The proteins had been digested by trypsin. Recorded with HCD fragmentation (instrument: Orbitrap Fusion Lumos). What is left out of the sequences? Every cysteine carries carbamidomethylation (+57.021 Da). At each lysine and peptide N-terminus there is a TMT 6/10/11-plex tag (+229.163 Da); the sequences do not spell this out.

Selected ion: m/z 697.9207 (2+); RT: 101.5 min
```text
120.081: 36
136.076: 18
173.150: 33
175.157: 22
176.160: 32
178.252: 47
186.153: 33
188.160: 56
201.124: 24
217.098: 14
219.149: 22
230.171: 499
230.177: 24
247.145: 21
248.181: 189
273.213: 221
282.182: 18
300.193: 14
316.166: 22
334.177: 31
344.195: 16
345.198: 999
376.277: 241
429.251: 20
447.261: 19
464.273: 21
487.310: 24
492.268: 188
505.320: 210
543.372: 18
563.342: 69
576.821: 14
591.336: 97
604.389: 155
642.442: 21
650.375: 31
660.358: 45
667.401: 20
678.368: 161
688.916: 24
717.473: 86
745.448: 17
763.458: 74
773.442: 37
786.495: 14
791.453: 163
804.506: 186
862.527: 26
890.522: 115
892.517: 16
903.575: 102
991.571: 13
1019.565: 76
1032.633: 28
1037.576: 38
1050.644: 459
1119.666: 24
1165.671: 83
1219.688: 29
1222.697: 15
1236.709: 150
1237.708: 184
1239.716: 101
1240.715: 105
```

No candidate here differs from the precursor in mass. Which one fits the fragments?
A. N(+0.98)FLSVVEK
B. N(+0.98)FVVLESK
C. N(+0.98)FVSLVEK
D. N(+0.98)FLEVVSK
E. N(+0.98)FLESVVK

C, which is N(+0.98)FVSLVEK. The b and y ions that match come to 10 for A, 8 for B, 14 for C, 6 for D and 6 for E.

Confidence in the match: secure
Marked peaks: b1+ 345.198, intact tag 230.171, y7+ 1050.644, y1+ 376.277, y2+ 505.320, b2+ 492.268, y5+ 804.506, b5+ 791.453, b4+ 678.368, y3+ 604.389, b6+ 890.522, y6+ 903.575, b3+ 591.336, y4+ 717.473, b7+ 1019.565, a5+ 763.458, a3+ 563.342, b4-H2O+ 660.358, b5-H2O+ 773.442, F immonium 120.081, internal-FVS 334.177, a4+ 650.375, y7-H2O+ 1032.633, a6+ 862.527, p-H2O++ 688.916, internal-SL 201.124, y2-H2O+ 487.310, internal-FVS-H2O 316.166, internal-FV-CO 219.149, a2+ 464.273, internal-FV 247.145, internal-FVSL 447.261, internal-VSL-H2O 282.182, y5-H2O+ 786.495, internal-VSL 300.193, a7+ 991.571